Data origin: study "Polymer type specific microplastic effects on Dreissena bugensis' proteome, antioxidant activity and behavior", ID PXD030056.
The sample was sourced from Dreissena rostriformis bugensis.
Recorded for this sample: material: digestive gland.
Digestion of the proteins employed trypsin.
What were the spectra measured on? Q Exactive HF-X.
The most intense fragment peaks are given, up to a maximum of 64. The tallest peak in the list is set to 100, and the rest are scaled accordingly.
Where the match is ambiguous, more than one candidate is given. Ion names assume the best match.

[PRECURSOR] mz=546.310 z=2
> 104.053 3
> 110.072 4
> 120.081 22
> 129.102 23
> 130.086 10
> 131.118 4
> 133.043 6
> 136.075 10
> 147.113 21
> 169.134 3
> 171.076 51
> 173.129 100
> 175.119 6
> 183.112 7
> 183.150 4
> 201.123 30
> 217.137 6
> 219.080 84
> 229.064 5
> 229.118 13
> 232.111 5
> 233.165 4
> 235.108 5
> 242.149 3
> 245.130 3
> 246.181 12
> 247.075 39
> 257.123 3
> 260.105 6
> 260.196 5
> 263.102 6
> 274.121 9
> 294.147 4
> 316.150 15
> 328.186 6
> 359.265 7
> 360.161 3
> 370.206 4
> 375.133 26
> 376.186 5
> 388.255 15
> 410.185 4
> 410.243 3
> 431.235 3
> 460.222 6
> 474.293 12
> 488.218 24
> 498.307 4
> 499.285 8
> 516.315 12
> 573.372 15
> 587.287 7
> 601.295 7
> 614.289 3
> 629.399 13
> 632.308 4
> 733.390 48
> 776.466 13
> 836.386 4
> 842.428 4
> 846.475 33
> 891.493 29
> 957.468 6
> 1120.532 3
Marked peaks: 173.13 a2, 201.12 b2, 891.49 y8, 129.10 y1-H2O, 120.08 immonium F, 147.11 y1, 388.26 y4, 316.15 b3, 629.40 y6, 776.47 y7, 516.32 y5, 130.09 y1-NH3, 499.29 y5-NH3, 183.11 b2-H2O, 260.20 y2, 376.19 internal LDF, 370.21 internal IQGA, 257.12 internal QGA, 242.15 internal GAL
Best hit: SLDFIQGALK
Probability correct: 0.99
Monoisotopic mass: 1090.6023 Da | Matched intensity: 39% | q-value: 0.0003 | Protein: Peroxisomal membrane protein 11B (DPMN_108966, A0A9D4K9Q9) | Residues: 67-76 | Observed mass: 1090.605 Da
Further peaks fit a co-eluting peptide: DMLC(cam)VDLVK [z=2] - 246.18 y2, 247.08 b2, 359.27 y3, 360.16 b3, 474.29 y4, 733.39 y6, 846.48 y7